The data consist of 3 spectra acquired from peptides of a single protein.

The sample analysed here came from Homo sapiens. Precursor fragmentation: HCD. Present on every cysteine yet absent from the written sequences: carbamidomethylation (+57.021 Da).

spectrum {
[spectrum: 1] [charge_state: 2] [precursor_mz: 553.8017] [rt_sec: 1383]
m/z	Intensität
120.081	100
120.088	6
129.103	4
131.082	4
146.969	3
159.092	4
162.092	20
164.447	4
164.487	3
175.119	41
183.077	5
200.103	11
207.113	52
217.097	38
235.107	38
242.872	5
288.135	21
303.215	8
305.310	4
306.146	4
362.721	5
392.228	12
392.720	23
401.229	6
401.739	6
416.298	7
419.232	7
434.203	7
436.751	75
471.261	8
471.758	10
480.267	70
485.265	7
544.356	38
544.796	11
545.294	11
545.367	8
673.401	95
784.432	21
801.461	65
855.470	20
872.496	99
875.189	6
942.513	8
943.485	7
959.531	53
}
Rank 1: FSAQEQLKR
Probability correct: 99%
Peak annotations:
| m/z | ion |
|---|---|
| 120.081 | immonium F |
| 175.119 | y1 |
| 200.103 | internal AQ |
| 207.113 | a2 |
| 217.097 | b2-H2O |
| 235.107 | b2 |
| 288.135 | b3-H2O |
| 303.215 | y2 |
| 306.146 | b3 |
| 392.228 | y6-H2O^2 |
| 392.720 | y6-NH3^2 |
| 401.229 | y6^2 |
| 416.298 | y3 |
| 434.203 | b4 |
| 436.751 | y7^2 |
| 471.261 | y8-H2O^2 |
| 471.758 | y8-NH3^2 |
| 480.267 | y8^2 |
| 544.356 | y4 |
| 544.796 | precursor-H2O^2 |
| 545.294 | precursor-NH3^2 |
| 673.401 | y5 |
| 784.432 | y6-NH3 |
| 801.461 | y6 |
| 855.470 | y7-NH3 |
| 872.496 | y7 |
| 942.513 | y8-NH3 |
| 959.531 | y8 |

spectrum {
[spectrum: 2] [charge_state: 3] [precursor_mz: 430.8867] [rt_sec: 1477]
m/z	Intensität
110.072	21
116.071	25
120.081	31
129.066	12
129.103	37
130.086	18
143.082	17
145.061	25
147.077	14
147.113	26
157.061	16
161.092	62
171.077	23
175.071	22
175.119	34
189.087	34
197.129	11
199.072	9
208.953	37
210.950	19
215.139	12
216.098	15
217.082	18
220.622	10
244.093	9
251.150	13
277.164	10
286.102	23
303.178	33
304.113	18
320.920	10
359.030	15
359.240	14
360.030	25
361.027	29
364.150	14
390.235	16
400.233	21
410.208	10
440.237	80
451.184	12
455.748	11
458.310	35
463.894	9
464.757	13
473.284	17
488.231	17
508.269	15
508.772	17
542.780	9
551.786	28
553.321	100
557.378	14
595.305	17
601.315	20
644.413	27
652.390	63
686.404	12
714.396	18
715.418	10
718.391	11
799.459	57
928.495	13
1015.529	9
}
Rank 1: TSSSEFVIHQR
Probability correct: 99%
Peak annotations:
| m/z | ion |
|---|---|
| 110.072 | immonium H |
| 120.081 | immonium F |
| 147.077 | internal SS-CO |
| 157.061 | internal SS-H2O |
| 161.092 | a2 |
| 171.077 | b2-H2O |
| 175.071 | internal SS |
| 175.119 | y1 |
| 189.087 | b2 |
| 199.072 | internal SE-H2O |
| 217.082 | internal SE |
| 220.622 | y3^2 |
| 251.150 | internal IH |
| 277.164 | y4^2 |
| 286.102 | internal SSE-H2O |
| 303.178 | y2 |
| 304.113 | internal SSE |
| 364.150 | internal SEF |
| 400.233 | y6^2 |
| 440.237 | y3 |
| 451.184 | internal SSEF |
| 455.748 | y7-H2O^2 |
| 464.757 | y7^2 |
| 508.269 | y8^2 |
| 508.772 | y8^2 M+1 |
| 542.780 | y9-H2O^2 |
| 551.786 | y9^2 |
| 553.321 | y4 |
| 595.305 | y10^2 |
| 652.390 | y5 |
| 799.459 | y6 |
| 928.495 | y7 |
| 1015.529 | y8 |

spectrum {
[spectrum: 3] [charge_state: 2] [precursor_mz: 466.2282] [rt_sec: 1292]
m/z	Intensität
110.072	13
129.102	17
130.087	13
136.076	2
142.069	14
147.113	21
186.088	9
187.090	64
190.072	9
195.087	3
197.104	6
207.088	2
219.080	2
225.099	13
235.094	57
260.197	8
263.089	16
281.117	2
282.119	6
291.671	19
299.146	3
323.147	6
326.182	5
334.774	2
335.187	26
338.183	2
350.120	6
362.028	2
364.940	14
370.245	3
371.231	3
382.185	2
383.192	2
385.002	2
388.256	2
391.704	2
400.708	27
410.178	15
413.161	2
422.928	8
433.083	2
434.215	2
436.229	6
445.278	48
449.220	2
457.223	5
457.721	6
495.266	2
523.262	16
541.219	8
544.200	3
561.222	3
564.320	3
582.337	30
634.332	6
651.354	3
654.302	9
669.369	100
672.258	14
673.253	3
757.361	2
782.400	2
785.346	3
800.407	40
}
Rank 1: MMSHGQLK
Probability correct: 99%
Peak annotations:
| m/z | ion |
|---|---|
| 110.072 | immonium H |
| 129.102 | y1-H2O |
| 130.087 | y1-NH3 |
| 147.113 | y1 |
| 186.088 | internal GQ |
| 195.087 | internal HG |
| 197.104 | internal SH-CO |
| 207.088 | internal SH-H2O |
| 219.080 | internal MS |
| 225.099 | internal SH |
| 235.094 | a2 |
| 260.197 | y2 |
| 263.089 | b2 |
| 282.119 | internal SHG |
| 291.671 | y5^2 |
| 323.147 | internal HGQ |
| 326.182 | y6-H2O^2 |
| 335.187 | y6^2 |
| 350.120 | b3 |
| 370.245 | y3-H2O |
| 371.231 | y3-NH3 |
| 388.256 | y3 |
| 391.704 | y7-H2O^2 |
| 400.708 | y7^2 |
| 410.178 | internal SHGQ |
| 413.161 | internal MSHG |
| 436.229 | internal HGQL |
| 445.278 | y4 |
| 457.223 | precursor-H2O^2 |
| 457.721 | precursor-H2O^2 M+1 |
| 544.200 | b5 |
| 582.337 | y5 |
| 651.354 | y6-H2O |
| 669.369 | y6 |
| 672.258 | b6 |
| 782.400 | y7-H2O |
| 785.346 | b7 |
| 800.407 | y7 |

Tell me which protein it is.
Zinc finger protein 19 (ZNF19, P17023).

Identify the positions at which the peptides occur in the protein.
MMSHGQLK (114-121), TSSSEFVIHQR (255-265), FSAQEQLKR (366-374).

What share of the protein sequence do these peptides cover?
28 of 458 residues (6%).